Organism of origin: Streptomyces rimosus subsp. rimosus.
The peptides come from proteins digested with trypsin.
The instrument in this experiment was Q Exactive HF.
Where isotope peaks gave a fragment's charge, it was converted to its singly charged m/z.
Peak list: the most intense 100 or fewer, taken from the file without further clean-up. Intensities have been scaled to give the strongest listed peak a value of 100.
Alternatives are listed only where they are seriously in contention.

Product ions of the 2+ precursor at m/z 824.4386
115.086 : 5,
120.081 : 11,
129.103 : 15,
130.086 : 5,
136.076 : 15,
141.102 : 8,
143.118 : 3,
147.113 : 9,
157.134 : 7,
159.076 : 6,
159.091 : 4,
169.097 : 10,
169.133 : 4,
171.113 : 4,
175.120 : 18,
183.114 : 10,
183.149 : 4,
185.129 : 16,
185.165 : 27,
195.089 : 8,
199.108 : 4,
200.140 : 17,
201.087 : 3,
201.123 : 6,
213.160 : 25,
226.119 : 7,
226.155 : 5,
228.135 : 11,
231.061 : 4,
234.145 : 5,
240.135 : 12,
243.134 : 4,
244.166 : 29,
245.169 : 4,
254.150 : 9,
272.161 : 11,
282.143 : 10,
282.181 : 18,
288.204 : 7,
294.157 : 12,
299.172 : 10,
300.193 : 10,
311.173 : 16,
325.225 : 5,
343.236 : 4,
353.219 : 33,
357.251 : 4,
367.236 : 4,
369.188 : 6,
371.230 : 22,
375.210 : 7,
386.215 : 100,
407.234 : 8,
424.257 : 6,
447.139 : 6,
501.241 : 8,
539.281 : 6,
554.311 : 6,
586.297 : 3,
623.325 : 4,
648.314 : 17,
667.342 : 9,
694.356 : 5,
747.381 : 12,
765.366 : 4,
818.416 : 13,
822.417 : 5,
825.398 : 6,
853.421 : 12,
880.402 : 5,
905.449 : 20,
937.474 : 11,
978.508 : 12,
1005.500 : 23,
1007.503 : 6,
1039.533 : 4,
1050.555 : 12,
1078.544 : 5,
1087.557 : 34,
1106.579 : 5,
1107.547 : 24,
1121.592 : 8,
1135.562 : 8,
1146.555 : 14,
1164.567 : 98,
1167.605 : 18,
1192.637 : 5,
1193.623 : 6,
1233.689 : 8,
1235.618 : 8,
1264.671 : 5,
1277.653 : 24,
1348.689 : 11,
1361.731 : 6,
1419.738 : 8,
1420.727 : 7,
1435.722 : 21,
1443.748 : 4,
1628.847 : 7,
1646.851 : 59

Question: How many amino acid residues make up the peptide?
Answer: It contains 16 residues.

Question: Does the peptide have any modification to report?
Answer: No.

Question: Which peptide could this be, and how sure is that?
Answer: VLSAIGTTSAVFDPNR
Assignment confidence: confident, 99%

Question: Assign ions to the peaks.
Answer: {"120.081": "immonium F", "143.118": "internal IG-CO", "157.134": "internal AI-CO", "159.076": "internal SA", "171.113": "internal IG", "175.120": "y1", "183.114": "internal LS-H2O", "185.129": "internal AI", "185.165": "a2", "201.123": "internal LS", "213.160": "b2", "254.150": "internal LSA-H2O", "272.161": "internal LSA", "282.181": "b3-H2O", "300.193": "b3", "343.236": "a4", "353.219": "b4-H2O", "369.188": "y3-NH3", "371.230": "b4", "386.215": "y3", "501.241": "y4", "648.314": "y5", "747.381": "y6", "818.416": "y7", "905.449": "y8", "1107.547": "y10", "1146.555": "y11-H2O", "1164.567": "y11", "1277.653": "y12", "1348.689": "y13", "1435.722": "y14"}

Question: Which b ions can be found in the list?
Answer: b2, b3 and b4.